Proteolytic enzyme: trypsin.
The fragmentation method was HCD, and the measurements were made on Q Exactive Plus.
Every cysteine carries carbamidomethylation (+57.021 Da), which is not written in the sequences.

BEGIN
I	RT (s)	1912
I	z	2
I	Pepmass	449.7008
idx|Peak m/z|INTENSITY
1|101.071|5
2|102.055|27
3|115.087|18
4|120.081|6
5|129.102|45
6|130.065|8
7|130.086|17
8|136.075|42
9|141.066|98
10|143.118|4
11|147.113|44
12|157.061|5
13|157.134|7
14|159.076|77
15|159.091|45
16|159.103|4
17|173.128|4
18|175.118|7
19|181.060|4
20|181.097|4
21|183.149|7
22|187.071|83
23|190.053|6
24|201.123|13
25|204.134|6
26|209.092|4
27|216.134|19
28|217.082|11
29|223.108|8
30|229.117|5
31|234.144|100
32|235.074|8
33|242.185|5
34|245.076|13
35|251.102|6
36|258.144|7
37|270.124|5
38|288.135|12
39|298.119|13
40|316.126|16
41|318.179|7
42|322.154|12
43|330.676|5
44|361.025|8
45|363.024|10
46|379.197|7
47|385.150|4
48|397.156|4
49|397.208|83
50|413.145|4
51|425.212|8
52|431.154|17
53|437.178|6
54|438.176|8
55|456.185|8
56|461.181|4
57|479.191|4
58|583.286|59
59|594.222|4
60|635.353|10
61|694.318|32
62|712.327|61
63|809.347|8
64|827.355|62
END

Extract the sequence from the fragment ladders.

Neutral mass 897.387 Da (precursor m/z 449.7008, 2+).

y series, C-terminal end first, starting from the mass of water plus a proton (19.018):
y1 147.113: +128.095 = K
y2 234.144: +87.031 = S
y3 397.208: +163.064 = Y
y4 583.286: +186.078 = W
y5 712.327: +129.041 = E
y6 827.355: +115.028 = D
From the last y ion to the intact peptide (MH+): 71.04 = A

Matched peptide: ADEWYSK. Calculated mass: 897.387 Da.

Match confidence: 99%
Ions assigned: [(102.055, "imm E"), (129.102, "y1-H2O+"), (130.086, "y1-NH3+"), (136.075, "imm Y"), (147.113, "y1+"), (159.076, "a2+"), (159.091, "imm W"), (187.071, "b2+"), (216.134, "y2-H2O+"), (217.082, "internal-DE-CO"), (223.108, "internal-YS-CO"), (234.144, "y2+"), (245.076, "internal-DE"), (251.102, "internal-YS"), (379.197, "y3-H2O+"), (397.208, "y3+"), (413.145, "internal-DEW-H2O"), (431.154, "internal-DEW"), (437.178, "internal-WYS"), (461.181, "internal-EWY-H2O"), (479.191, "internal-EWY"), (583.286, "y4+"), (594.222, "internal-DEWY"), (694.318, "y5-H2O+"), (712.327, "y5+"), (809.347, "y6-H2O+"), (827.355, "y6+")]